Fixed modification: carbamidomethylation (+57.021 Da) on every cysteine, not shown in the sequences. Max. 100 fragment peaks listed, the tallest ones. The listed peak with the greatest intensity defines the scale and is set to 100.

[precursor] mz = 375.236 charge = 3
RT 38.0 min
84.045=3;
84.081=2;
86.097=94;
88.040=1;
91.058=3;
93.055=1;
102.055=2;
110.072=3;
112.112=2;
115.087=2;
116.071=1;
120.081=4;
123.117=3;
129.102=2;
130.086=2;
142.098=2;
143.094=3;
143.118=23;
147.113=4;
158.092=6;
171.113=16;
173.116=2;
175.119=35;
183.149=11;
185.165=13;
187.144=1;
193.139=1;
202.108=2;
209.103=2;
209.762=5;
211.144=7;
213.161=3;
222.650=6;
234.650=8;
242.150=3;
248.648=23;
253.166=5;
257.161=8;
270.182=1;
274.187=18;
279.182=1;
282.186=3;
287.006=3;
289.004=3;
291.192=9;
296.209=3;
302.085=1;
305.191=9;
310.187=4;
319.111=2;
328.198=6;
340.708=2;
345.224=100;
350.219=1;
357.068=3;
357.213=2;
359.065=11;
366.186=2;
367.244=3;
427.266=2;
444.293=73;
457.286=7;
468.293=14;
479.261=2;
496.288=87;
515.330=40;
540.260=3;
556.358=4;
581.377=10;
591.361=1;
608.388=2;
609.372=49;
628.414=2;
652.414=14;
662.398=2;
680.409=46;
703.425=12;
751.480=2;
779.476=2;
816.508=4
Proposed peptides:
1. [Delta:H(2)C(2)]-IRAEIAVAVR | 90%
Mods: an acetaldehyde adduct on the N-terminus | Monoisotopic mass: 1122.6873 Da | Intensity explained: 81% | Bond coverage: 8 of 9 | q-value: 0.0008 | Organism: Cupriavidus necator | Precursor neutral mass: 1122.686 Da | Stretches of unproven order: I1-R2
Peak assignments: y1 at 175.119 | y2 at 274.187 | y3 at 345.224 | y3²⁺ at 173.116 | y4 at 444.293 | y4²⁺ at 222.650 | y5 at 515.330 | y6 at 628.414 | b2 at 296.209 | b3 at 367.244 | b4 at 496.288 | b4²⁺ at 248.648 | b5 at 609.372 | b5²⁺ at 305.191 | b6 at 680.409 | b6²⁺ at 340.708 | b7 at 779.476 | y1-NH3 at 158.092 | y2-NH3 at 257.161 | y3-NH3 at 328.198 | y4-NH3 at 427.266 | b2-NH3 at 279.182 | b3-NH3 at 350.219 | b4-NH3 at 479.261 | b5-H2O at 591.361 | b6-H2O at 662.398 | a1 at 112.112 | a4 at 468.293 | a5 at 581.377 | a6 at 652.414 | a7 at 751.480 | int AV-CO at 143.118 | int AV at 171.113 | int AVA at 242.150 | int VAV at 270.182 | imm E-H2O at 84.045 | imm L/I at 86.097 | imm E at 102.055

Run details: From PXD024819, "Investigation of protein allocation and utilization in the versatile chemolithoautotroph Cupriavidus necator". Species: Cupriavidus necator H16. Sample details: strain: H16 (DSM 428); genome: GCA_000009285.2; material: whole cells; setting: chemostat steady state; medium: minimal medium, ammonium limitation (fructose carbon source); dilution rate: 0.20 per hour. The digest was prepared with trypsin. Spectra were acquired by HCD fragmentation; the instrument was Q Exactive HF.